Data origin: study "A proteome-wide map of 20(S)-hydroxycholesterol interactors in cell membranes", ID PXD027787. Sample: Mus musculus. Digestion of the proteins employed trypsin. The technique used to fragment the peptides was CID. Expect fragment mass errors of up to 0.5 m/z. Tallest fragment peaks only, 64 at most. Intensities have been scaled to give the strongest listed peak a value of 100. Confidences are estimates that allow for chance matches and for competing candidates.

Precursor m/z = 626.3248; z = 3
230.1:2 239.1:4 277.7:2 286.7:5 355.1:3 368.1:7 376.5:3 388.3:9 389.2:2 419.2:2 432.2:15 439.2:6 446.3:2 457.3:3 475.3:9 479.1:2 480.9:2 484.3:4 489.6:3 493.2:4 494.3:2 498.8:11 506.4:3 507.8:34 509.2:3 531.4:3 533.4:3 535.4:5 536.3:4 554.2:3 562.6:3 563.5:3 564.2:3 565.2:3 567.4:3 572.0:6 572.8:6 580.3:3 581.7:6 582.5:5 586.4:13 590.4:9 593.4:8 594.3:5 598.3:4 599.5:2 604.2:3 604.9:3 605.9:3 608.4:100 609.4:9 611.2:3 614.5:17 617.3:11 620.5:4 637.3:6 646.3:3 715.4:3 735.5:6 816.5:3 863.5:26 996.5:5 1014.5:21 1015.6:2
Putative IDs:
1. (tmt)-ASSPYQPTTEPVSQR [secure]
Modifications: a TMT 6/10/11-plex tag on the N-terminus
Theoretical neutral mass: 1875.9529 Da
Bonds covered: 7 of 14
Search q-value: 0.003
Source protein: CKLF-like MARVEL transmembrane domain-containing protein 4 (Cmtm4, Q8CJ61)
Protein's organism: Mus musculus
Neutral mass: 1875.953 Da
Cleavage: one end was not made by the enzyme
Assigned peaks: y_5 (586.4) | y_6 +E (715.4) | y_7 +T (816.5) | y_9 +PT (1014.5) | y_9 2+ (507.8) | y_10 2+ +Q (572.0) | b_2 +(tmt)-AS (388.3) | b_3 +S (475.3) | b_6 +PYQ (863.5) | b_6 2+ (432.2) | b_10 2+ (646.3) | y_9-H2O 2+ (498.8) | b_3-H2O (457.3) | b_2 M+1 (389.2) | y_9 M+1 (1015.6)